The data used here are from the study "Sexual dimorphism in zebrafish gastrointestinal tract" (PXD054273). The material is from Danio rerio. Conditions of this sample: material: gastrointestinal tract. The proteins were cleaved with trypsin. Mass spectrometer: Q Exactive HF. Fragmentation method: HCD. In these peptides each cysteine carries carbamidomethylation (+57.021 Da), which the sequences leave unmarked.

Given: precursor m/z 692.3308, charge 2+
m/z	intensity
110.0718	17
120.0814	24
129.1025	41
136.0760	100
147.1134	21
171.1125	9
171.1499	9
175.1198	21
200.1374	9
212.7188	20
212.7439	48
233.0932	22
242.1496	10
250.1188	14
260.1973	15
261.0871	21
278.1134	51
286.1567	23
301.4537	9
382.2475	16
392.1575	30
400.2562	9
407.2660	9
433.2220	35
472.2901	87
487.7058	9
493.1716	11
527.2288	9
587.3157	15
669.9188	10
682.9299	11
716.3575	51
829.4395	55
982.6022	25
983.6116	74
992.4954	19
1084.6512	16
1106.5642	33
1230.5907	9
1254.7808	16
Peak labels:
  136.0760 imm(Y)
  472.2901 y4
  829.4395 y7
  716.3575 y6
  278.1134 b2
  1106.5642 y9
  392.1575 b3
  261.0871 b2-NH3
  175.1198 y1
  992.4954 y8
  587.3157 y5
  250.1188 a2
Proposed peptide: YNNYLEDPLSR [99%]
Modifications: none
Precursor error: +0.3 ppm
Cleavages seen: 7 of 10
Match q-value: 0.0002
Protein: Phospholipase B-like (plbd2, A2RV19)
Position in protein: 441-451
Protein's organism: Danio rerio
Precursor neutral mass: 1382.647 Da
Order taken from the database: Y1-N2, P8-S10